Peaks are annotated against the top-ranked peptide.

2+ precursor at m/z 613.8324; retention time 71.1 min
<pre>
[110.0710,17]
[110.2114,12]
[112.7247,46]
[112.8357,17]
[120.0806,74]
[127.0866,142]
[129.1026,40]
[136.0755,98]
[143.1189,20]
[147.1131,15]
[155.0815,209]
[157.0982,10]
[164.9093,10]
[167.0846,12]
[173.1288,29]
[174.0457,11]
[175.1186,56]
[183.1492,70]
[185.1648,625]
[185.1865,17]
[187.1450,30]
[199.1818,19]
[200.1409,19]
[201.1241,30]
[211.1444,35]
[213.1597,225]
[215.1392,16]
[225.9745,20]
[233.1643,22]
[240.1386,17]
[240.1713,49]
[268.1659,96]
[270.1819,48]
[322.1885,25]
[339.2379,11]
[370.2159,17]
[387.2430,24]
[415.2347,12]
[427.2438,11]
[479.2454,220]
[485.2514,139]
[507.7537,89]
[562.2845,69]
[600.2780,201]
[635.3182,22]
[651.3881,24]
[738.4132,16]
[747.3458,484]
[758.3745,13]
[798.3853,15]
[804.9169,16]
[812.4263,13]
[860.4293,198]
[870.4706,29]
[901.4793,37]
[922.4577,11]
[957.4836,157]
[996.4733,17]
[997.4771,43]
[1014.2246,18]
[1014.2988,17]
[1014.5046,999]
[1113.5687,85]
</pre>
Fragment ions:
y1	175.12
y2	322.19
y3	485.25
y4	600.28
y5	747.35
y6	860.43
y7	957.48
y7²⁺	479.25
y8	1014.50
y8²⁺	507.75
y9	1113.57
b2	213.16
b3	270.18
y8-NH3	997.48
a2	185.16
internal-GP-CO	127.09
internal-VG-CO	129.10
internal-GP	155.08
internal-VG	157.10
internal-PL-CO	183.15
internal-PL	211.14
internal-GPL	268.17
internal-GPLF	415.23
imm F	120.08
imm Y	136.08
Hits: {"LVGPLFDYFR": "99%"}
Mods: none | Matched intensity: 84% | Organism: Scophthalmus maximus | Stretches of unproven order: none

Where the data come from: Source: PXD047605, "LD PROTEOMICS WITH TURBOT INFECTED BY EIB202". Origin (species): Scophthalmus maximus. Turbot were injected intraperitoneally with PBS, live Edwardsiella piscicida EIB202, or inactivated EIB202 to test how immune stimulation changes the liver lipid droplet proteome. Liver lipid droplets were isolated 48 hours after injection and analysed by label-free quantitative proteomics. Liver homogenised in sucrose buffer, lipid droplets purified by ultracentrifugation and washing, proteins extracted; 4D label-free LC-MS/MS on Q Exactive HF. The proteins underwent trypsin digestion. Instrument and fragmentation method: Q Exactive HF, HCD.